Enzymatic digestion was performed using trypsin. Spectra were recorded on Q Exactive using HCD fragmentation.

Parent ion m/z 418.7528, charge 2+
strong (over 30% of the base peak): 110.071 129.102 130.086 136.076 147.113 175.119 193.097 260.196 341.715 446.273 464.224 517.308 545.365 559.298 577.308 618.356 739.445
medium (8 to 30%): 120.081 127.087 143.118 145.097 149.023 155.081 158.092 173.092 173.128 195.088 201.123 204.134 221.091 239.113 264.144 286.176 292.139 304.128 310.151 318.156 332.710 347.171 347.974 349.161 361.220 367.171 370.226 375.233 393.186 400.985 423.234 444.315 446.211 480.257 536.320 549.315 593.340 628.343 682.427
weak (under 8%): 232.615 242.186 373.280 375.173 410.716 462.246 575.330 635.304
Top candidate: PGHTALLK
How sure: high, 99%
PTMs: none
Formula: C38H65N11O10
Calculated monoisotopic mass: 835.4916 Da
Mass error: -0.6 ppm
Explained intensity: 56%
Bonds covered: 7 of 7
Specificity: one end was not made by the enzyme
Residues the ladder does not order: none
Annotated peaks: {"y1": 147.113, "y2": 260.196, "y3": 373.280, "y4": 444.315, "y5": 545.365, "y6": 682.427, "y6^2+": 341.715, "y7": 739.445, "y7^2+": 370.226, "b2": 155.081, "b3": 292.139, "b4": 393.186, "b5": 464.224, "b5^2+": 232.615, "b6": 577.308, "y1-H2O": 129.102, "y1-NH3": 130.086, "y2-H2O": 242.186, "y6-H2O^2+": 332.710, "y7-H2O^2+": 361.220, "b4-H2O": 375.173, "b5-H2O": 446.211, "b6-H2O": 559.298, "a2": 127.087, "a3": 264.144, "a6": 549.315, "internal TA-CO": 145.097, "internal TA": 173.092, "internal GH": 195.088, "internal HT": 239.113, "internal TAL": 286.176, "internal HTA": 310.151, "internal GHTA": 367.171, "internal HTAL": 423.234, "imm H": 110.071}